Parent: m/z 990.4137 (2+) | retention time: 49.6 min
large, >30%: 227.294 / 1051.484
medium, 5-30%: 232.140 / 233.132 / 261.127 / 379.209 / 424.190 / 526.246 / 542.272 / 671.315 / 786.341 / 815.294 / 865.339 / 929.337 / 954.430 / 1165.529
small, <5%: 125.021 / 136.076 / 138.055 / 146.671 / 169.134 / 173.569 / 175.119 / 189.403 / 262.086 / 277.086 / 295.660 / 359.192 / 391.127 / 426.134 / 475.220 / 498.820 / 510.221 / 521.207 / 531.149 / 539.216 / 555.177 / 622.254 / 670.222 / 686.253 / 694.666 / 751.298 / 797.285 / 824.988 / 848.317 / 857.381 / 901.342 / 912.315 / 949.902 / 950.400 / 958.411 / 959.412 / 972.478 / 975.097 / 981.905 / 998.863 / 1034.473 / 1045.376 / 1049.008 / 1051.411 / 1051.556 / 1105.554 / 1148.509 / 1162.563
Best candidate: M[Oxidation]LYDM[Oxidation]ENPPADEYFGR (prob. 0.99)
Mass error: +2.6 ppm
Intensity explained: 72%
Bond coverage: 14 of 15
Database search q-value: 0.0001
From protein: Lipoma-preferred partner (LPP, Q93052)
Residues: 400-415
Protein's organism: Homo sapiens
What each peak is: 136.08 [imm. Y] | 175.12 [y1] | 232.14 [y2] | 233.13 [a2] | 261.13 [b2] | 277.09 [internal M[Oxidation]E] | 379.21 [y3] | 391.13 [internal M[Oxidation]EN] | 424.19 [b3] | 426.13 [internal YDM[Oxidation]] | 475.22 [b4-64] | 510.22 [internal PPADE] | 521.21 [b4-18] | 526.25 [y9^2] | 539.22 [b4] | 542.27 [y4] | 555.18 [internal YDM[Oxidation]E] | 622.25 [b5-64] | 671.32 [y5] | 686.25 [b5] | 751.30 [b6-64] | 786.34 [y6] | 797.29 [b6-18] | 815.29 [b6] | 857.38 [y7] | 865.34 [b7-64] | 901.34 [a7] | 912.32 [b7-17] | 929.34 [b7] | 954.43 [y8] | 958.41 [precursor-64^2] | 981.91 [precursor-17^2] | 1051.48 [y9] | 1148.51 [y10-17] | 1165.53 [y10]

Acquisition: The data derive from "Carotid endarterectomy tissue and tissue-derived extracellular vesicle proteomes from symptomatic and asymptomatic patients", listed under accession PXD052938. This sample is of Homo sapiens origin. Carotid endarterectomy specimens from symptomatic and asymptomatic patients were dissected into the maximally diseased plaque zone and adjacent marginal zones. Extracellular vesicles were isolated from each region and profiled by label-free proteomics alongside a subset of intact tissues. The aim is to see how the plaque vesicle proteome differs by symptom status and tissue region. Digestion protease: trypsin. Acquired on Orbitrap Exploris 480 with HCD.